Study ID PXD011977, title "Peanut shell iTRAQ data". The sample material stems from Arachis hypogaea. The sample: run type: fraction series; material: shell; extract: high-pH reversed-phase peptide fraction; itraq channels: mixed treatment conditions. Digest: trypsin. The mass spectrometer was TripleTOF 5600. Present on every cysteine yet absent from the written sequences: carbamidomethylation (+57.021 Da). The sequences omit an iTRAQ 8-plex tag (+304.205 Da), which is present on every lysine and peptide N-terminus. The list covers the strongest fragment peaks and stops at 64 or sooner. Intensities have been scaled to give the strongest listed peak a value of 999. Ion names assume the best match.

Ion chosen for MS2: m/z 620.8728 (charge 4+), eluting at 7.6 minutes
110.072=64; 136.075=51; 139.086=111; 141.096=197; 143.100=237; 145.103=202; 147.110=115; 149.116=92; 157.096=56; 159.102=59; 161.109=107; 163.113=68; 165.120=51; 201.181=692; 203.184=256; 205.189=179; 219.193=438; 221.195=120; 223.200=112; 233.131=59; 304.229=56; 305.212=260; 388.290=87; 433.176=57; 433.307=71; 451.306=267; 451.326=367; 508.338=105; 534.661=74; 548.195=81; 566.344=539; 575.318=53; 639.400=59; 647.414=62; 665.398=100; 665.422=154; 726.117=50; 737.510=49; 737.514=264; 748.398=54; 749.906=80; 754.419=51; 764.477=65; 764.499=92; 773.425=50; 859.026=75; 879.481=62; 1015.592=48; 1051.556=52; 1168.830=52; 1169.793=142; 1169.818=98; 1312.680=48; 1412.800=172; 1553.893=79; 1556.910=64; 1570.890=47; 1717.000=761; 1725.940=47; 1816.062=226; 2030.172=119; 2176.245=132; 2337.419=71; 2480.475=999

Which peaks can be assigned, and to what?
451.326 -> y1 +K, 566.344 -> y2 +D, 665.422 -> y3 +V, 764.477 -> y4 +V, 1051.556 -> y7 +GDD, 737.514 -> b1 +K, 1169.818 -> b2 +K, 534.661 -> b6 3+, 1717.000 -> b7 +D, 1816.062 -> b8 +V, 2030.172 -> b10 +VD, 1015.592 -> b10 2+, 433.307 -> y1-H2O, 647.414 -> y3-H2O, 1725.940 -> y10-H2O, 2480.475 -> parent, 548.195 -> PYGDD internal, 136.075 -> imm Y, 305.212 -> intact tag

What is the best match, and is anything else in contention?
- KKPYGDDVVDK	confident

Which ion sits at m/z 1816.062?
m/z 1816.062 is identified as b8, representing the first 8 residues (KKPYGDDV), charge 1+.

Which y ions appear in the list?
y1, y2, y3, y4 and y7.